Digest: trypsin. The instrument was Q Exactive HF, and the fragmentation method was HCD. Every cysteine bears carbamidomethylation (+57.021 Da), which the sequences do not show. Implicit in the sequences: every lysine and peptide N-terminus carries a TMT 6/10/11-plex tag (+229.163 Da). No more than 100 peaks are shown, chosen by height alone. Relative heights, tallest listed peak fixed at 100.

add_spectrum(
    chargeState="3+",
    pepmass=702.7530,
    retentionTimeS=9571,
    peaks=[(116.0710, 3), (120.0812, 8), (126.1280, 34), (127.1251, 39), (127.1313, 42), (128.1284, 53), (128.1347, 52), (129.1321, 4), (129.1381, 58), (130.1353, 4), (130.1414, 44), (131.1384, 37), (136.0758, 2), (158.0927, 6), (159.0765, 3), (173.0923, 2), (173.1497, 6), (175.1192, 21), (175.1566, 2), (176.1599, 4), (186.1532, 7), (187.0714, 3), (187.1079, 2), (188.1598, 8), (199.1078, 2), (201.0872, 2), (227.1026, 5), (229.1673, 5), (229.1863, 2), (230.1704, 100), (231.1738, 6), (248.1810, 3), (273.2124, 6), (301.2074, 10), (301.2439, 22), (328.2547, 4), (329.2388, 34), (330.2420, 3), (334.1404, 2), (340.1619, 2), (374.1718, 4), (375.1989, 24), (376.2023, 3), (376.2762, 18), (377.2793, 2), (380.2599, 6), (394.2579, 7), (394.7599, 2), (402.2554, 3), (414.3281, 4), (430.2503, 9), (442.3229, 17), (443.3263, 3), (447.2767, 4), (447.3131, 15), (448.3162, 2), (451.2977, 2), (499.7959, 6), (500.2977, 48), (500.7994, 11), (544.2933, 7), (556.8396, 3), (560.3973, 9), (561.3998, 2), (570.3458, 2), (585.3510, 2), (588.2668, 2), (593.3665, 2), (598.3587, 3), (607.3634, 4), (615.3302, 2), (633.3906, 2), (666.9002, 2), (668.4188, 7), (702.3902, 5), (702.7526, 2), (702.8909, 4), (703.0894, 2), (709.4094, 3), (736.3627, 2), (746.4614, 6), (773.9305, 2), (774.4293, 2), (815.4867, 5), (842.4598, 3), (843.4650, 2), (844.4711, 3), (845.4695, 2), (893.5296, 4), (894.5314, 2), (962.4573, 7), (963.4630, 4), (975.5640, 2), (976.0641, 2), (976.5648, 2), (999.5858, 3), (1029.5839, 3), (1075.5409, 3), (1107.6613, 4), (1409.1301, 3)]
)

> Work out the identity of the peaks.
ion	m/z
y1 +K	376.2762
y2 +A	447.3131
y3 +L	560.3973
y5 +GE	746.4614
y6 +F	893.5296
y8 +LT	1107.6613
b1 +A	301.2074
b2 +E	430.2503
b3++ +K	394.2579
b5 +PD	999.5858
b5++	500.2977
b6++ +L	556.8396
b7++ +T	607.3634
b9++ +FG	709.4094
b10++ +E	773.9305
b7-H2O++	598.3587
a1	273.2124
a2	402.2554
precursor+++	702.7526
internal FGE	334.1404
internal KPD	570.3458
F immonium	120.0812
tag ion	230.1704
reporter	126.1280
reporter	127.1251
reporter	127.1313
reporter	128.1284
reporter	128.1347
reporter	129.1321
reporter	129.1381
reporter	130.1353
reporter	130.1414
reporter	131.1384
tag ion isotope	231.1738
y1 isotope	377.2793
b3++ isotope	394.7599
y2 isotope	448.3162
b5++ isotope	500.7994
y3 isotope	561.3998
precursor+++ isotope	703.0894
b10++ isotope	774.4293
y6 isotope	894.5314

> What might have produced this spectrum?
AEKPDLTFGELAK
Probability: 99%

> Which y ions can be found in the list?
y1, y2, y3, y5, y6 and y8.

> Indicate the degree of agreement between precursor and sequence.
The error is +1.5 ppm, given a calculated m/z of 702.7520.